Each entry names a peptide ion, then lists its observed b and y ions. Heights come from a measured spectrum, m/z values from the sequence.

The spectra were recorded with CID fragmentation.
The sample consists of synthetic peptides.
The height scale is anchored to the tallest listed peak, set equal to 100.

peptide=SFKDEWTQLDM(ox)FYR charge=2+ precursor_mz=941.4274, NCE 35
	m/z: 338.182 i: 11 assignment: y2
	m/z: 363.203 i: 6 assignment: b3
	m/z: 478.230 i: 25 assignment: b4
	m/z: 485.251 i: 16 assignment: y3
	m/z: 494.731 i: 1 assignment: y7++
	m/z: 568.275 i: 30 assignment: b9++
	m/z: 607.272 i: 31 assignment: b5
	m/z: 632.286 i: 63 assignment: y4
	m/z: 638.295 i: 2 assignment: y9++
	m/z: 699.306 i: 1 assignment: b11++
	m/z: 702.816 i: 1 assignment: y10++
	m/z: 747.313 i: 60 assignment: y5
	m/z: 772.840 i: 3 assignment: b12++
	m/z: 793.352 i: 59 assignment: b6
	m/z: 824.377 i: 100 assignment: y12++
	m/z: 854.372 i: 4 assignment: b13++
	m/z: 860.397 i: 50 assignment: y6
	m/z: 894.399 i: 33 assignment: b7
	m/z: 988.456 i: 45 assignment: y7
	m/z: 1022.458 i: 20 assignment: b8
	m/z: 1089.503 i: 96 assignment: y8
	m/z: 1135.542 i: 31 assignment: b9
	m/z: 1250.569 i: 60 assignment: b10
	m/z: 1275.583 i: 62 assignment: y9
	m/z: 1397.604 i: 12 assignment: b11
	m/z: 1404.625 i: 38 assignment: y10
	m/z: 1519.652 i: 47 assignment: y11
	m/z: 1544.673 i: 5 assignment: b12
	m/z: 1647.747 i: 1 assignment: y12
	m/z: 1707.736 i: 14 assignment: b13

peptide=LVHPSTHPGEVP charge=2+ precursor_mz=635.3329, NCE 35
	m/z: 213.160 i: 1 assignment: b2
	m/z: 215.139 i: 1 assignment: y2
	m/z: 318.161 i: 1 assignment: y6++
	m/z: 318.179 i: 1 assignment: b6++
	m/z: 344.182 i: 1 assignment: y3
	m/z: 350.219 i: 11 assignment: b3
	m/z: 401.203 i: 1 assignment: y4
	m/z: 412.201 i: 1 assignment: y8++
	m/z: 435.235 i: 1 assignment: b8++
	m/z: 447.271 i: 1 assignment: b4
	m/z: 460.727 i: 1 assignment: y9++
	m/z: 498.256 i: 6 assignment: y5
	m/z: 528.267 i: 12 assignment: b10++
	m/z: 529.257 i: 19 assignment: y10++
	m/z: 534.303 i: 1 assignment: b5
	m/z: 577.801 i: 100 assignment: b11++
	m/z: 736.362 i: 1 assignment: y7
	m/z: 772.410 i: 10 assignment: b7
	m/z: 823.394 i: 2 assignment: y8
	m/z: 869.463 i: 1 assignment: b8
	m/z: 920.447 i: 18 assignment: y9
	m/z: 926.484 i: 1 assignment: b9
	m/z: 1055.527 i: 3 assignment: b10
	m/z: 1057.506 i: 1 assignment: y10
	m/z: 1154.595 i: 3 assignment: b11
	m/z: 1156.575 i: 1 assignment: y11

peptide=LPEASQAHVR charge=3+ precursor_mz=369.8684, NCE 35
	m/z: 175.119 i: 1 assignment: y1
	m/z: 206.127 i: 1 assignment: y3++
	m/z: 211.144 i: 4 assignment: b2
	m/z: 241.645 i: 1 assignment: y4++
	m/z: 274.187 i: 1 assignment: y2
	m/z: 305.675 i: 1 assignment: y5++
	m/z: 340.187 i: 1 assignment: b3
	m/z: 349.191 i: 3 assignment: y6++
	m/z: 384.709 i: 7 assignment: y7++
	m/z: 411.224 i: 3 assignment: b4
	m/z: 411.246 i: 3 assignment: y3
	m/z: 417.709 i: 1 assignment: b8++
	m/z: 449.230 i: 32 assignment: y8++
	m/z: 467.243 i: 1 assignment: b9++
	m/z: 482.283 i: 2 assignment: y4
	m/z: 497.757 i: 100 assignment: y9++
	m/z: 498.256 i: 100 assignment: b5
	m/z: 610.342 i: 1 assignment: y5
	m/z: 626.314 i: 1 assignment: b6
	m/z: 697.352 i: 1 assignment: b7
	m/z: 697.374 i: 1 assignment: y6
	m/z: 768.411 i: 1 assignment: y7
	m/z: 834.410 i: 1 assignment: b8
	m/z: 897.454 i: 1 assignment: y8

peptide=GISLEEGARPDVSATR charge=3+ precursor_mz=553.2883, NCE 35
	m/z: 171.113 i: 3 assignment: b2
	m/z: 174.106 i: 1 assignment: y3++
	m/z: 175.119 i: 1 assignment: y1
	m/z: 217.622 i: 1 assignment: y4++
	m/z: 258.145 i: 2 assignment: b3
	m/z: 267.156 i: 1 assignment: y5++
	m/z: 276.167 i: 1 assignment: y2
	m/z: 347.204 i: 1 assignment: y3
	m/z: 371.229 i: 2 assignment: b4
	m/z: 373.196 i: 6 assignment: y7++
	m/z: 434.236 i: 2 assignment: y4
	m/z: 451.246 i: 13 assignment: y8++
	m/z: 457.241 i: 21 assignment: b9++
	m/z: 486.765 i: 3 assignment: y9++
	m/z: 500.271 i: 3 assignment: b5
	m/z: 505.767 i: 1 assignment: b10++
	m/z: 515.275 i: 10 assignment: y10++
	m/z: 533.304 i: 1 assignment: y5
	m/z: 563.280 i: 1 assignment: b11++
	m/z: 579.797 i: 13 assignment: y11++
	m/z: 612.815 i: 1 assignment: b12++
	m/z: 629.314 i: 3 assignment: b6
	m/z: 644.318 i: 40 assignment: y12++
	m/z: 648.331 i: 1 assignment: y6
	m/z: 656.331 i: 1 assignment: b13++
	m/z: 686.336 i: 1 assignment: b7
	m/z: 691.849 i: 1 assignment: b14++
	m/z: 700.860 i: 14 assignment: y13++
	m/z: 744.376 i: 100 assignment: y14++
	m/z: 745.384 i: 39 assignment: y7
	m/z: 757.373 i: 3 assignment: b8
	m/z: 901.485 i: 1 assignment: y8
	m/z: 913.474 i: 3 assignment: b9
	m/z: 1125.553 i: 1 assignment: b11

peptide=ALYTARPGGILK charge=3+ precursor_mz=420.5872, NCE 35
	m/z: 147.113 i: 1 assignment: y1
	m/z: 185.128 i: 8 assignment: b2
	m/z: 187.144 i: 1 assignment: y3++
	m/z: 244.166 i: 1 assignment: y5++
	m/z: 260.197 i: 1 assignment: y2
	m/z: 292.692 i: 1 assignment: y6++
	m/z: 338.692 i: 3 assignment: b6++
	m/z: 348.192 i: 1 assignment: b3
	m/z: 370.742 i: 1 assignment: y7++
	m/z: 373.281 i: 1 assignment: y3
	m/z: 387.219 i: 1 assignment: b7++
	m/z: 406.261 i: 3 assignment: y8++
	m/z: 415.730 i: 1 assignment: b8++
	m/z: 430.302 i: 1 assignment: y4
	m/z: 444.240 i: 1 assignment: b9++
	m/z: 449.239 i: 1 assignment: b4
	m/z: 456.785 i: 7 assignment: y9++
	m/z: 487.324 i: 1 assignment: y5
	m/z: 520.277 i: 1 assignment: b5
	m/z: 538.317 i: 100 assignment: y10++
	m/z: 557.324 i: 1 assignment: b11++
	m/z: 584.377 i: 2 assignment: y6
	m/z: 594.859 i: 2 assignment: y11++
	m/z: 676.378 i: 1 assignment: b6
	m/z: 811.515 i: 1 assignment: y8
	m/z: 1000.557 i: 1 assignment: b10

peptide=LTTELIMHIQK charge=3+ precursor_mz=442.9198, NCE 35
	m/z: 147.113 i: 1 assignment: y1
	m/z: 215.139 i: 15 assignment: b2
	m/z: 263.161 i: 1 assignment: y4++
	m/z: 275.171 i: 1 assignment: y2
	m/z: 316.187 i: 1 assignment: b3
	m/z: 328.681 i: 2 assignment: y5++
	m/z: 385.223 i: 3 assignment: y6++
	m/z: 388.255 i: 1 assignment: y3
	m/z: 441.765 i: 1 assignment: y7++
	m/z: 445.229 i: 1 assignment: b4
	m/z: 470.252 i: 1 assignment: b8++
	m/z: 506.286 i: 7 assignment: y8++
	m/z: 525.314 i: 3 assignment: y4
	m/z: 556.810 i: 100 assignment: y9++
	m/z: 590.823 i: 2 assignment: b10++
	m/z: 607.334 i: 44 assignment: y10++
	m/z: 656.355 i: 4 assignment: y5
	m/z: 671.397 i: 1 assignment: b6
	m/z: 769.439 i: 1 assignment: y6
	m/z: 802.438 i: 1 assignment: b7
	m/z: 882.523 i: 1 assignment: y7
	m/z: 939.497 i: 1 assignment: b8
	m/z: 1011.566 i: 1 assignment: y8
	m/z: 1052.581 i: 1 assignment: b9

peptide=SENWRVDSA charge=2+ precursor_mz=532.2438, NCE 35
	m/z: 177.087 i: 17 assignment: y2
	m/z: 217.082 i: 36 assignment: b2
	m/z: 274.145 i: 9 assignment: y5++
	m/z: 292.114 i: 8 assignment: y3
	m/z: 331.125 i: 8 assignment: b3
	m/z: 337.156 i: 1 assignment: b5++
	m/z: 367.185 i: 1 assignment: y6++
	m/z: 386.690 i: 1 assignment: b6++
	m/z: 391.182 i: 9 assignment: y4
	m/z: 424.206 i: 20 assignment: y7++
	m/z: 444.204 i: 10 assignment: b7++
	m/z: 487.720 i: 100 assignment: b8++
	m/z: 517.204 i: 15 assignment: b4
	m/z: 547.283 i: 33 assignment: y5
	m/z: 673.305 i: 32 assignment: b5
	m/z: 733.363 i: 29 assignment: y6
	m/z: 772.374 i: 35 assignment: b6
	m/z: 847.406 i: 100 assignment: y7
	m/z: 887.401 i: 51 assignment: b7
	m/z: 974.433 i: 2 assignment: b8
	m/z: 976.448 i: 1 assignment: y8

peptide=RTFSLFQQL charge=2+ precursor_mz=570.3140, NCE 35
	m/z: 258.156 i: 3 assignment: b2
	m/z: 260.160 i: 16 assignment: y2
	m/z: 303.174 i: 1 assignment: b5++
	m/z: 376.708 i: 9 assignment: b6++
	m/z: 388.219 i: 13 assignment: y3
	m/z: 405.224 i: 9 assignment: b3
	m/z: 440.737 i: 26 assignment: b7++
	m/z: 492.257 i: 7 assignment: b4
	m/z: 504.767 i: 100 assignment: b8++
	m/z: 535.287 i: 22 assignment: y4
	m/z: 605.341 i: 56 assignment: b5
	m/z: 648.372 i: 4 assignment: y5
	m/z: 735.404 i: 5 assignment: y6
	m/z: 752.409 i: 53 assignment: b6
	m/z: 880.468 i: 48 assignment: b7
	m/z: 882.472 i: 3 assignment: y7
	m/z: 983.520 i: 1 assignment: y8
	m/z: 1008.526 i: 7 assignment: b8

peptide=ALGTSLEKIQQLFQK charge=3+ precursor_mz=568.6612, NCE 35
	m/z: 185.128 i: 4 assignment: b2
	m/z: 242.150 i: 1 assignment: b3
	m/z: 268.166 i: 1 assignment: y4++
	m/z: 275.171 i: 1 assignment: y2
	m/z: 332.195 i: 1 assignment: y5++
	m/z: 343.198 i: 2 assignment: b4
	m/z: 396.224 i: 1 assignment: y6++
	m/z: 400.729 i: 1 assignment: b8++
	m/z: 422.240 i: 1 assignment: y3
	m/z: 430.230 i: 1 assignment: b5
	m/z: 452.766 i: 1 assignment: y7++
	m/z: 457.271 i: 1 assignment: b9++
	m/z: 516.814 i: 1 assignment: y8++
	m/z: 521.301 i: 1 assignment: b10++
	m/z: 535.324 i: 1 assignment: y4
	m/z: 543.314 i: 1 assignment: b6
	m/z: 581.335 i: 3 assignment: y9++
	m/z: 585.330 i: 1 assignment: b11++
	m/z: 637.877 i: 4 assignment: y10++
	m/z: 641.872 i: 1 assignment: b12++
	m/z: 663.382 i: 2 assignment: y5
	m/z: 672.356 i: 1 assignment: b7
	m/z: 681.393 i: 9 assignment: y11++
	m/z: 715.406 i: 1 assignment: b13++
	m/z: 731.917 i: 6 assignment: y12++
	m/z: 760.428 i: 100 assignment: y13++
	m/z: 779.435 i: 2 assignment: b14++
	m/z: 791.441 i: 1 assignment: y6
	m/z: 800.451 i: 1 assignment: b8
	m/z: 816.970 i: 1 assignment: y14++
	m/z: 904.525 i: 1 assignment: y7
	m/z: 913.535 i: 1 assignment: b9
	m/z: 1032.620 i: 1 assignment: y8
	m/z: 1041.594 i: 1 assignment: b10
	m/z: 1161.663 i: 1 assignment: y9
	m/z: 1169.652 i: 1 assignment: b11
	m/z: 1274.747 i: 1 assignment: y10
	m/z: 1282.737 i: 1 assignment: b12

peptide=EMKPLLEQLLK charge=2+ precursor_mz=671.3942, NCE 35
	m/z: 260.197 i: 3 assignment: y2
	m/z: 261.090 i: 1 assignment: b2
	m/z: 300.165 i: 1 assignment: b5++
	m/z: 372.237 i: 1 assignment: y6++
	m/z: 373.281 i: 1 assignment: y3
	m/z: 389.185 i: 2 assignment: b3
	m/z: 421.228 i: 1 assignment: b7++
	m/z: 477.305 i: 4 assignment: y8++
	m/z: 485.257 i: 1 assignment: b8++
	m/z: 486.238 i: 1 assignment: b4
	m/z: 501.340 i: 7 assignment: y4
	m/z: 541.353 i: 29 assignment: y9++
	m/z: 541.799 i: 29 assignment: b9++
	m/z: 598.341 i: 1 assignment: b10++
	m/z: 599.322 i: 2 assignment: b5
	m/z: 606.873 i: 30 assignment: y10++
	m/z: 630.382 i: 9 assignment: y5
	m/z: 712.406 i: 1 assignment: b6
	m/z: 743.466 i: 5 assignment: y6
	m/z: 841.449 i: 3 assignment: b7
	m/z: 856.550 i: 3 assignment: y7
	m/z: 953.603 i: 100 assignment: y8
	m/z: 969.507 i: 1 assignment: b8
	m/z: 1081.698 i: 3 assignment: y9
	m/z: 1082.591 i: 3 assignment: b9
	m/z: 1195.676 i: 3 assignment: b10
	m/z: 1212.738 i: 1 assignment: y10